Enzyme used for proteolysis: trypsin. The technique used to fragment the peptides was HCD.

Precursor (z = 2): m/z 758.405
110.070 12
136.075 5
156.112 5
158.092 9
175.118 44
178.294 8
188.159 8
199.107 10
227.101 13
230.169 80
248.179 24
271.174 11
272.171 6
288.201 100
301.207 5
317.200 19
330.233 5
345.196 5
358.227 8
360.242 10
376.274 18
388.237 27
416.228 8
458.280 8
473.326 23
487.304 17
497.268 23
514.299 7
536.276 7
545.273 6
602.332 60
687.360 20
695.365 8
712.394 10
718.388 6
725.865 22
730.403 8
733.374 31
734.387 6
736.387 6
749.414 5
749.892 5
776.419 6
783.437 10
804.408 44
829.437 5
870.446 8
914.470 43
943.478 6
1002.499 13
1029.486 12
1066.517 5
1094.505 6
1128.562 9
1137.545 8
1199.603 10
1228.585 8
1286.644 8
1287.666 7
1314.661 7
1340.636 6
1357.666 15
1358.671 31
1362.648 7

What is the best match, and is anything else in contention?
1. (tmt)-SAVDMAPTPELR (prob. 99%)

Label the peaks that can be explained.
m/z 175.118: y1
m/z 288.201: y2
m/z 514.299: y4
m/z 712.394: y6
m/z 783.437: y7
m/z 914.470: y8
m/z 1128.562: y10
m/z 1199.603: y11
m/z 317.200: b1
m/z 388.237: b2
m/z 487.304: b3
m/z 602.332: b4
m/z 733.374: b5
m/z 804.408: b6
m/z 1002.499: b8
m/z 158.092: y1-NH3
m/z 271.174: y2-NH3
m/z 497.268: y4-NH3
m/z 695.365: y6-NH3
m/z 360.242: a2
m/z 749.892: parent-NH3^2
m/z 199.107: int. PT
m/z 227.101: int. PE
m/z 230.169: whole tag

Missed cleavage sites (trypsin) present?
None present.

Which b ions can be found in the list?
b1, b2, b3, b4, b5, b6 and b8.

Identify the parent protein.
Poly [ADP-ribose] polymerase tankyrase-1 (TNKS, O95271, Homo sapiens), residues 470 to 481 (shared; other genes: 1).